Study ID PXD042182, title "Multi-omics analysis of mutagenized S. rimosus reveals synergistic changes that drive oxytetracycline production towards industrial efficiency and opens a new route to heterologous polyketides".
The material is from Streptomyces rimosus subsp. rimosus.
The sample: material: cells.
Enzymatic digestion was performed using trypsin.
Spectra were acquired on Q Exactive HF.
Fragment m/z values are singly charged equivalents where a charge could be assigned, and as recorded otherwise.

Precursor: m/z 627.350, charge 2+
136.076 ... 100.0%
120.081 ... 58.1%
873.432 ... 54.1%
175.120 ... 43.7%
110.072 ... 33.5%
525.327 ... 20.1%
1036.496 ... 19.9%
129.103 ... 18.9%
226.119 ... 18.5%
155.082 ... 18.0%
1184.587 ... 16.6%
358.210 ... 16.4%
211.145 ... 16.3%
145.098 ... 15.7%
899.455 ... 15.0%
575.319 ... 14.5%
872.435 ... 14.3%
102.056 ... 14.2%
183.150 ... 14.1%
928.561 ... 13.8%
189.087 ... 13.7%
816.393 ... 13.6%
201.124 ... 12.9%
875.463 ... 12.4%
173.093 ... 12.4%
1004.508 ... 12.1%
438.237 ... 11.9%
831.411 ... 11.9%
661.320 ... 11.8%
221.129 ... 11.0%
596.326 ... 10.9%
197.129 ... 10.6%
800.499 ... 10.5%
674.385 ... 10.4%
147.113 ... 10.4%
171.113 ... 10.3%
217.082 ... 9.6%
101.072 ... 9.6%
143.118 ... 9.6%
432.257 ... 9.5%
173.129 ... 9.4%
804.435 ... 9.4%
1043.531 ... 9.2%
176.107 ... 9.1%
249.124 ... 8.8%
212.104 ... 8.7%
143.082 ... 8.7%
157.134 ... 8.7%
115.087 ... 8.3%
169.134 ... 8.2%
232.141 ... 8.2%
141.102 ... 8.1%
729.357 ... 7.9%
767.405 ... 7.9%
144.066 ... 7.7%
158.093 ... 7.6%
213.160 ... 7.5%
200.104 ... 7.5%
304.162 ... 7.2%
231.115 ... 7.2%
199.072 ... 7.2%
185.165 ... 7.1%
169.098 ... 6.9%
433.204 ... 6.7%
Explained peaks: 175.120 is y1+ +R; 831.411 is y7+; 211.145 is b2+ +LP; 158.093 is y1-NH3+; 767.405 is y7-CH4SO+; 183.150 is a2+
Sequence: LPLVVTPM[+15.9949]PDR
Confidence in the match: fairly confident
Chemical formula: C56H96N14O16S
Monoisotopic mass: 1252.6849 Da
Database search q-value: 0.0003
Protein match: NADH-quinone oxidoreductase (nqo5, A0ABY3Z3B9)
Protein positions: 801-811
Measured neutral mass: 1252.685 Da